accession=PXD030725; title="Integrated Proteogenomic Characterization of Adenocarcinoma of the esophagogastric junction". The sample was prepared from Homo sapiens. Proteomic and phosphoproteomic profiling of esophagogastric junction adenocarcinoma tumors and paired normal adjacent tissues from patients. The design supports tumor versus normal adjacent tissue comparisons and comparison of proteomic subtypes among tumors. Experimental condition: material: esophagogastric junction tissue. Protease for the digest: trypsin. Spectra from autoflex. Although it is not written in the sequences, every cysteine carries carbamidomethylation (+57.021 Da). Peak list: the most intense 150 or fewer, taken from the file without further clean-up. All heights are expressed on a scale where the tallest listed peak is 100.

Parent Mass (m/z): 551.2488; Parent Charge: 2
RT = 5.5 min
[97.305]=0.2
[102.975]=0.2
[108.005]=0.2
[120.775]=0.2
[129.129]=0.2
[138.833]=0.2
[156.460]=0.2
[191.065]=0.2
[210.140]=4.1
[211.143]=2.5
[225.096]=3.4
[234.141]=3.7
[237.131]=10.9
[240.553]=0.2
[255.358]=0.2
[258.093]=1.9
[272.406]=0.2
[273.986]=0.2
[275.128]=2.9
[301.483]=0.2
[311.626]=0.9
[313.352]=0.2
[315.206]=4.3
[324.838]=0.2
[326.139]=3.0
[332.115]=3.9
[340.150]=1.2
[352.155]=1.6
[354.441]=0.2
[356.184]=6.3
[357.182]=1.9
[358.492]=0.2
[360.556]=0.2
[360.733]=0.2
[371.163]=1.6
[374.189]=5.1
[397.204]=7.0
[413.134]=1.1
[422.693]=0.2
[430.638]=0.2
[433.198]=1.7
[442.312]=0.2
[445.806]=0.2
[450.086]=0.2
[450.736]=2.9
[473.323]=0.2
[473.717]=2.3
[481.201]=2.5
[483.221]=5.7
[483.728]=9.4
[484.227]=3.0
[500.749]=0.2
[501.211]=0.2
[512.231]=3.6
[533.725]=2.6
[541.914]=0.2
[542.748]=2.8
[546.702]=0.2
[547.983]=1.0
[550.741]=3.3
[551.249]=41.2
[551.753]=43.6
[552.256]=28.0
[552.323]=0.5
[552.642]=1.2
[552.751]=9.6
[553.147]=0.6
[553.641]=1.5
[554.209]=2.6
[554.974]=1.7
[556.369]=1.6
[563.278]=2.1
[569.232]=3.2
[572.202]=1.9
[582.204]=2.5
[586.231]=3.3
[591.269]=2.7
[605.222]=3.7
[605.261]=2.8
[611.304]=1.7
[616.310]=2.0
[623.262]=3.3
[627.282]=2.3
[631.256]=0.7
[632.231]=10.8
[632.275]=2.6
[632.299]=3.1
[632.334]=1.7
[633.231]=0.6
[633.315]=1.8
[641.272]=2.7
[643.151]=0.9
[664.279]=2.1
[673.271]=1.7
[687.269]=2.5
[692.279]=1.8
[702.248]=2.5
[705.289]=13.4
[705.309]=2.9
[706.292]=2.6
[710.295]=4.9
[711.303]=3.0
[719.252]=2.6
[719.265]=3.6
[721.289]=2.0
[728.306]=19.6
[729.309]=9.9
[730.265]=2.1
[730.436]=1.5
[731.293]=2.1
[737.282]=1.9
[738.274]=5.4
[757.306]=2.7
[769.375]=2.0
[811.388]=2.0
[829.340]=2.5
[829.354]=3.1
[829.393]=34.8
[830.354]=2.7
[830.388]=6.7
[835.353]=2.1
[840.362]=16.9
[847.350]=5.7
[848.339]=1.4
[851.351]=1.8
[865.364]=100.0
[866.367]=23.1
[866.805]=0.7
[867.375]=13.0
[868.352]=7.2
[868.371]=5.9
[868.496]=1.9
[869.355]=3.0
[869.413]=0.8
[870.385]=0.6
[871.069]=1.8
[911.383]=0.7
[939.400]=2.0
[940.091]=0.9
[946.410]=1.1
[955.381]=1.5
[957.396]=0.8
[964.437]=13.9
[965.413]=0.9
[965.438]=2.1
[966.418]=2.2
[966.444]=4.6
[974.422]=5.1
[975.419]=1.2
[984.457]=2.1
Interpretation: HVHSEDYSK (confidence 99%)
Modifications: none
Precursor mass error: -5.1 ppm
Share of listed intensity explained: 61%
Backbone bonds with an ion: 8 of 8
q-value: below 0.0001
From protein: CD82 antigen (CD82, P27701)
Residues: 255-263
Measured neutral mass: 1100.483 Da
Stretches of unproven order: none
Marked peaks: 865.364 y7; 551.753 precursor++ 13C; 551.249 precursor++; 552.256 precursor++ 13C2; 866.367 y7 13C; 728.306 y6; 840.362 a7; 964.437 y8; 705.289 b6; 867.375 y7 13C2; 237.131 b2; 729.309 y6 13C; 868.352 b7; 397.204 y3; 356.184 b3-H2O; 868.371 y7 13C3; 847.350 y7-H2O; 374.189 b3; 710.295 y6-H2O; 234.141 y2; 512.231 y4; 225.096 HS internal; 623.262 y5-H2O; 711.303 y6-H2O 13C; 869.355 b7 13C; 641.272 y5; 706.292 b6 13C; 687.269 b6-H2O; 473.717 y8-H2O++; 965.438 y8 13C; 955.381 b8; 848.339 y7-NH3; 946.410 y8-H2O